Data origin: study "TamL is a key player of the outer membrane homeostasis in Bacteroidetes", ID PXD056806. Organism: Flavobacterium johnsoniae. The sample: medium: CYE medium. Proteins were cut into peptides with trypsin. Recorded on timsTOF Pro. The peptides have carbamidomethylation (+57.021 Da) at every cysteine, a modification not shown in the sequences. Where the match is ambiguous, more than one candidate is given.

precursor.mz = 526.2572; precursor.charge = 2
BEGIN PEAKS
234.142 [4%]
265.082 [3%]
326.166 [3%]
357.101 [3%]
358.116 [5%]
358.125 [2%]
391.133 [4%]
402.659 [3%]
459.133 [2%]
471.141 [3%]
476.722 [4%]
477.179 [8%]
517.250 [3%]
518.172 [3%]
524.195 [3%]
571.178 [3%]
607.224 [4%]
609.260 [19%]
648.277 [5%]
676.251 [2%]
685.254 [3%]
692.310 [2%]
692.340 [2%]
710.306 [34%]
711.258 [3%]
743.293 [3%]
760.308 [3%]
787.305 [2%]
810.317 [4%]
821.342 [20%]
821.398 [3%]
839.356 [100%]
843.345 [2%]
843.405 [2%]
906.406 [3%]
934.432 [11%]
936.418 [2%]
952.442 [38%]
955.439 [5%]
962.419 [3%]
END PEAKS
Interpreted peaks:
- y2, 234.14
- y8 2+, 476.72
- precursor-H2O 2+, 517.25
- y5, 609.26
- y6-H2O, 692.31
- y6, 710.31
- y7-H2O, 821.34
- y7, 839.36
- y8-H2O, 934.43
- y8, 952.44
Possible peptides: {"VLETCNTSK": 0.99}
Modified residues: only the fixed ones; Elemental formula: C42H74N12O17S; Error: -1.6 ppm; Intensity explained: 70%; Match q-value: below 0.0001; Observed mass: 1050.500 Da; Residues the ladder does not order: C5-T7, S8-K9